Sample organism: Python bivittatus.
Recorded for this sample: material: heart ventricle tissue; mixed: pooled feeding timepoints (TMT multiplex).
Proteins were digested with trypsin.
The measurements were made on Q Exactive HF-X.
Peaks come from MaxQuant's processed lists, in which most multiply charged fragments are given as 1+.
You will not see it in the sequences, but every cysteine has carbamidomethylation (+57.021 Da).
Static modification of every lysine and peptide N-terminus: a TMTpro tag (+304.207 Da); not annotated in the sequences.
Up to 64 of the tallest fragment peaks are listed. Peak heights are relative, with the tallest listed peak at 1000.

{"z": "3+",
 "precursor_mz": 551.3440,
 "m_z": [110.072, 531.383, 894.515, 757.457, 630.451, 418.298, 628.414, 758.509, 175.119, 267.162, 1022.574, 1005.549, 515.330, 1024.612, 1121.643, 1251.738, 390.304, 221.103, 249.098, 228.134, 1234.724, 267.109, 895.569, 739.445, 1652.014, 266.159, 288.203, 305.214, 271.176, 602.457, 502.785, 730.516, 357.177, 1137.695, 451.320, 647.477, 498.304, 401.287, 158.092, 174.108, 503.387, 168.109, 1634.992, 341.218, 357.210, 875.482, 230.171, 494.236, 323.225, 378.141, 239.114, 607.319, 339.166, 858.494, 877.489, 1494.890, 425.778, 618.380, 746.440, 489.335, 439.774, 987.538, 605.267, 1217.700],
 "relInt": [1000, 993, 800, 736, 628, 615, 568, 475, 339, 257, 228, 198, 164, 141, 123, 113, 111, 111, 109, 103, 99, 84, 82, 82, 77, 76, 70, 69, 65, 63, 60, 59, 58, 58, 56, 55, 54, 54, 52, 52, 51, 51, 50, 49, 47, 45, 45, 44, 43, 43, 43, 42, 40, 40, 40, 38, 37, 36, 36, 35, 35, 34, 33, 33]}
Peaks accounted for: H immonium (110.072), b2 (531.383), y7 (894.515), y6 (757.457), b3 (630.451), b1 (418.298), y5 (628.414), b4 (758.509), y1 (175.119), y8 (1022.574), y8-NH3 (1005.549), y4 (515.330), b6 (1024.612), y9 (1121.643), b8 (1251.738), a1 (390.304), internal HE-H2O (249.098), internal VQ (228.134), y10 (1234.724), internal HE (267.109), b5 (895.569), prec (1652.014), y2 (288.203), cleaved tag (305.214), y2-NH3 (271.176), a3 (602.457), y8-H2O^2 (502.785), a4 (730.516), internal ELN (357.177), b7 (1137.695), y4-NH3 (498.304), y3 (401.287), y1-NH3 (158.092), a2 (503.387), internal LVQ (341.218), internal VQHE (494.236), internal HE-CO (239.114), internal ELN-H2O (339.166), y7-NH3 (877.489), b5-NH3^2 (439.774), y10-NH3 (1217.700)
Proposed sequence: LLVQHELNILR (99%)
Molecular formula: C69[13C]7H131N19[15N]2O19; Share of listed intensity explained: 87%; Bond coverage: 10 of 10; Protein: E3 SUMO-protein ligase RanBP2 (LOC103050703, A0A9F2QBW1); Position in protein: 554-564; Protein's organism: Python bivittatus; Precursor neutral mass: 1651.010 Da; Residues whose order the peaks leave open: none